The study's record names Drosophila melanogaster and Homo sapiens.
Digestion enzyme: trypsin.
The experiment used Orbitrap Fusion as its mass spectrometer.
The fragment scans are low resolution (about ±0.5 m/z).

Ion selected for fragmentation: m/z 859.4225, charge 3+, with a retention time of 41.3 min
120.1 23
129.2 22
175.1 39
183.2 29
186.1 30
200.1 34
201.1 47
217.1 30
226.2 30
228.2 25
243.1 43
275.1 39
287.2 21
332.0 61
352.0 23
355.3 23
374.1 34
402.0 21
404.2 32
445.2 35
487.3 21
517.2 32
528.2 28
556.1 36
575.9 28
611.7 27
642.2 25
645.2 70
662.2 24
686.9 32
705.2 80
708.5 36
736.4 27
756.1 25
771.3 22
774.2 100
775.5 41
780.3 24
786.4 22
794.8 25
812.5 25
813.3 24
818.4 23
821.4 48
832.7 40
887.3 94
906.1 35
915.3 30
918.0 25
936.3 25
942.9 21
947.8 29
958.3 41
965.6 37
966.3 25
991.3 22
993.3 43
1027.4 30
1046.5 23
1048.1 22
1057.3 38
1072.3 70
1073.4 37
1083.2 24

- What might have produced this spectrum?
  AEMLEMLSIMQNLNALEQLNDR (almost certain)

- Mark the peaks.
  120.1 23 ?
129.2 22 ?
175.1 39 y_1
183.2 29 ?
186.1 30 ?
200.1 34 ?
201.1 47 b_2
217.1 30 ?
226.2 30 ?
228.2 25 ?
243.1 43 ?
275.1 39 ?
287.2 21 ?
332.0 61 b_3
352.0 23 ?
355.3 23 ?
374.1 34 ?
402.0 21 ?
404.2 32 y_3
445.2 35 b_4
487.3 21 ?
517.2 32 y_4
528.2 28 ?
556.1 36 ?
575.9 28 ?
611.7 27 ?
642.2 25 ?
645.2 70 y_5
662.2 24 ?
686.9 32 ?
705.2 80 b_6
708.5 36 ?
736.4 27 ?
756.1 25 ?
771.3 22 ?
774.2 100 y_6
775.5 41 ?
780.3 24 y_13++
786.4 22 ?
794.8 25 ?
812.5 25 ?
813.3 24 ?
818.4 23 b_7
821.4 48 ?
832.7 40 ?
887.3 94 y_7
906.1 35 ?
915.3 30 ?
918.0 25 ?
936.3 25 y_16++
942.9 21 ?
947.8 29 ?
958.3 41 y_8
965.6 37 ?
966.3 25 b_17++
991.3 22 ?
993.3 43 ?
1027.4 30 ?
1046.5 23 ?
1048.1 22 ?
1057.3 38 ?
1072.3 70 y_9
1073.4 37 y_9 isotope
1083.2 24 ?

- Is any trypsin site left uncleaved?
  Zero missed sites.

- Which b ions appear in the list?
  b2, b3, b4, b6, b7 and b17.